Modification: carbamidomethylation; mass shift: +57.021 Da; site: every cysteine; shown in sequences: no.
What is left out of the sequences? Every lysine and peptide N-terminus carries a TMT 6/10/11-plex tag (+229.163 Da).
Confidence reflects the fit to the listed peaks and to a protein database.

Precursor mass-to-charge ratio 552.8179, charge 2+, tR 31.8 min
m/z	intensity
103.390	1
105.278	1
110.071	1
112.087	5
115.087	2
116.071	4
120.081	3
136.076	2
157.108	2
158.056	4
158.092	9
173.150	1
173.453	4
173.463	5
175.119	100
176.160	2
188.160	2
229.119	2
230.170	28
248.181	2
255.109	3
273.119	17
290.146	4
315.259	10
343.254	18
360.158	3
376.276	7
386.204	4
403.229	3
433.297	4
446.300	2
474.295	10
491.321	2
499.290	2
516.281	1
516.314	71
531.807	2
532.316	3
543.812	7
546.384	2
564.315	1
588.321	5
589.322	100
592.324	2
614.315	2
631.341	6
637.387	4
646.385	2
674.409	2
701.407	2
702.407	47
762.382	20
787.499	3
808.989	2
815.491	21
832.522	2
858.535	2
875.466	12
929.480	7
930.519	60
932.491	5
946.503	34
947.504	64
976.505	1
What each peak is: y1 +R 175.119, y2 +D 290.146, y3 +L 403.229, y4 +L 516.314, y5 +D 631.341, y6 +M 762.382, b1 +L 343.254, b2 +M 474.295, b3 +D 589.322, b4 +L 702.407, b5 +L 815.491, b6 +D 930.519, y1-H2O 157.108, y1-NH3 158.092, y2-NH3 273.119, y3-NH3 386.204, y4-NH3 499.290, y5-NH3 614.315, a1 315.259, a2 446.300, a4 674.409, a5 787.499, p-H2O++ 543.812, int(DL) 229.119, int(MDL) 360.158, Imm-R-NH3 112.087, cleaved tag 230.170
Rank 1: LMDLLDR (prob. 99%)
Theoretical neutral mass: 1103.6212 Da | Bonds covered: 6 of 6 | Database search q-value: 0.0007 | From protein: Rap1 GTPase-GDP dissociation stimulator 1 (RAP1GDS1, P52306) | Residues: 362-368 | Taxon: Homo sapiens | Neutral mass: 1103.621 Da | Stretches of unproven order: none

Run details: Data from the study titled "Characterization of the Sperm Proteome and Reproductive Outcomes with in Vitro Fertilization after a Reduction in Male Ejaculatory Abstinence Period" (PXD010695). The analysed material came from Homo sapiens. Experimental condition: material: sperm from semen; clinical group: normal. The proteins were cleaved with trypsin. Mass spectrometer: Orbitrap Fusion. Fragmentation method: HCD.